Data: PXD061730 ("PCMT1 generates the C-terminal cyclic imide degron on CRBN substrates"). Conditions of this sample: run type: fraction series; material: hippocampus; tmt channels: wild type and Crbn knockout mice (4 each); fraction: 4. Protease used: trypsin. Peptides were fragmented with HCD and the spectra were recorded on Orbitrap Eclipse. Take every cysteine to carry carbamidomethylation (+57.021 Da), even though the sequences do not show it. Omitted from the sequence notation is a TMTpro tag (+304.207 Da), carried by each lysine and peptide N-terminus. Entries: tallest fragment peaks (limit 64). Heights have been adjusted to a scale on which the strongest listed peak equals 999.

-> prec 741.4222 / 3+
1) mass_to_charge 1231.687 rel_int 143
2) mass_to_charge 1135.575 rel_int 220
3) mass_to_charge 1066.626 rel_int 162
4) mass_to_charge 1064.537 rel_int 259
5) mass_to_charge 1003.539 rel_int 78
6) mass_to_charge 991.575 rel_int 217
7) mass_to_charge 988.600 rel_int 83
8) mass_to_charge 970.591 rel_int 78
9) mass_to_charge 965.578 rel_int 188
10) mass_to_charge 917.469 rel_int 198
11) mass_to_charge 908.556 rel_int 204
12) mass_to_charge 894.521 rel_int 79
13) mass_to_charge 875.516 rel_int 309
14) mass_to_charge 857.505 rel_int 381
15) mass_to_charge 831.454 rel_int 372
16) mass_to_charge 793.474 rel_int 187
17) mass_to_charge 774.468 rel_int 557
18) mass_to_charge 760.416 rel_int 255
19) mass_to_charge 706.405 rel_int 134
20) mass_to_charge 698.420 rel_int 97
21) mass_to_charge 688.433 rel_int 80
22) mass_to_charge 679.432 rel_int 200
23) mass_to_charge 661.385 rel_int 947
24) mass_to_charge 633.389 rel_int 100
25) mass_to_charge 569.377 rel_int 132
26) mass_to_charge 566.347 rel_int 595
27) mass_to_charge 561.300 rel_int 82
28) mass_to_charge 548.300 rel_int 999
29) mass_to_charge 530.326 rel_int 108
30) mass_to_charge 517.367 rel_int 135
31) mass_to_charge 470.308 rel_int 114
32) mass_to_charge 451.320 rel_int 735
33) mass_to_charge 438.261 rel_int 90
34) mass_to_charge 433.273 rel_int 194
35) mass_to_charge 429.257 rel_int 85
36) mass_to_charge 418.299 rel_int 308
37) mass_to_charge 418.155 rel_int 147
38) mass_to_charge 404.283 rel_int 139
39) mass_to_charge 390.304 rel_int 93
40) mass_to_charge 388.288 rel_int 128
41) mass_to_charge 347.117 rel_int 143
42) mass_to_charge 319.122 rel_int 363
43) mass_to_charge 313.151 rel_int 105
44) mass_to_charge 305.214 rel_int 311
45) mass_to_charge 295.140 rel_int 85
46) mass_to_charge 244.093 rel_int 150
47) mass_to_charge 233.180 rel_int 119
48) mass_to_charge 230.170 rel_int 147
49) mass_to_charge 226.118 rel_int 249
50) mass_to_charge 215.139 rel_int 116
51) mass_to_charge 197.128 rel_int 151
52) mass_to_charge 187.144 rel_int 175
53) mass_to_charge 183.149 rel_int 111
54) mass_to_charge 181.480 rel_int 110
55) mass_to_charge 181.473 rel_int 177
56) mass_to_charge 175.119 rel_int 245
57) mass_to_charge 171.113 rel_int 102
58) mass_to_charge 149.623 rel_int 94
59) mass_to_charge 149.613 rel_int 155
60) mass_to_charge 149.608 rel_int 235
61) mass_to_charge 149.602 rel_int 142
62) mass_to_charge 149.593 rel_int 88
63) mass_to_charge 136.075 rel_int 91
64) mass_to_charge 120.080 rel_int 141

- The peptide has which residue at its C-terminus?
  Residue: lysine (K).

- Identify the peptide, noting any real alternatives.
  QDIITLQDPTNLDK (99%)

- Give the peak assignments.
  y(1) = 451.320; y(2) = 566.347; y(3) = 679.432; y(4) = 793.474; y(5) = 894.521; y(6) = 991.575; b(1) = 433.273; b(2) = 548.300; b(3) = 661.385; b(4) = 774.468; b(5) = 875.516; b(6) = 988.600; b(8) = 1231.687; b(5)-H2O = 857.505; b(6)-H2O = 970.591; a(3) = 633.389; internal-IT-CO = 187.144; internal-IT-H2O = 197.128; internal-IT = 215.139; internal-QD = 244.093; internal-PTN-H2O = 295.140; internal-PTN = 313.151; whole tag = 305.214